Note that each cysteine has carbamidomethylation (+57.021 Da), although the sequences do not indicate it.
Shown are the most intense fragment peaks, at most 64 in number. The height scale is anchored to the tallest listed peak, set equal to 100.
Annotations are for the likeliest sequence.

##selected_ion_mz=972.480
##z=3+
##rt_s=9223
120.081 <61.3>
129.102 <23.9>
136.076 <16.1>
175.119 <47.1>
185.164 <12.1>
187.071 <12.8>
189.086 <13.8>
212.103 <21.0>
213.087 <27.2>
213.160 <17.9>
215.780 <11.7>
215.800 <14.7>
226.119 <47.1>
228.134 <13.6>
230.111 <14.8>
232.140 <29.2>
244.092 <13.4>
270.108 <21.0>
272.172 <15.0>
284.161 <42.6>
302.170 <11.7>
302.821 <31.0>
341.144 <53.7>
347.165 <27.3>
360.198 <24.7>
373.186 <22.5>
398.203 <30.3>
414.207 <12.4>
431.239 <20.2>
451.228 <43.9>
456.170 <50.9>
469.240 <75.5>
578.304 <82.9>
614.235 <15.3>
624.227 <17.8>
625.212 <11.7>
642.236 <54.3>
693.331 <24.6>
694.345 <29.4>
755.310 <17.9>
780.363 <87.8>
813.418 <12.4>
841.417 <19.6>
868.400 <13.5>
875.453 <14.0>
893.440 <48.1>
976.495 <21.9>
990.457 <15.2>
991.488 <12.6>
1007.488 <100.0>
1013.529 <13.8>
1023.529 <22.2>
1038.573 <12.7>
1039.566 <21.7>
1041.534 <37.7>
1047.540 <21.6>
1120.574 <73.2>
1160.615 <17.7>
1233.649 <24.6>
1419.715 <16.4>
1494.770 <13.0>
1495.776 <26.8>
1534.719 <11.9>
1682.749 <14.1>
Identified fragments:
- 120.081: imm. F
- 175.119: y1
- 187.071: int(GE)
- 213.087: int(PD)
- 226.119: b5-H2O^2+
- 228.134: int(IN)
- 244.092: int(DQ)
- 270.108: b3
- 341.144: int(PDQ)
- 347.165: y6^2+
- 360.198: y3
- 373.186: int(PQF)
- 398.203: b4
- 414.207: y4-NH3
- 431.239: y4
- 451.228: b5-H2O
- 456.170: int(PDQD)
- 469.240: b5
- 578.304: y5
- 642.236: int(PDQDGE)
- 693.331: y6
- 694.345: b7
- 780.363: y7
- 813.418: a8
- 841.417: b8
- 893.440: y8
- 990.457: y9-NH3
- 1007.488: y9
- 1023.529: b10-H2O
- 1041.534: b10
- 1120.574: y10
- 1233.649: y11
- 1419.715: y13
- 1682.749: b16
ID: (+26)-AGDKAPQFSLPDQDGEIINLSDFAGQR
Confidence in the match: 90%
Mods: an acetaldehyde adduct on the N-terminus
Calculated mass: 2914.4097 Da
Intensity explained: 70%
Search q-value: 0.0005
Organism: Proteus mirabilis
Neutral mass: 2914.418 Da

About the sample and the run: Species in the dataset: Candida albicans and Proteus mirabilis HI4320. Digest: trypsin. Instrument for these spectra: Q Exactive HF.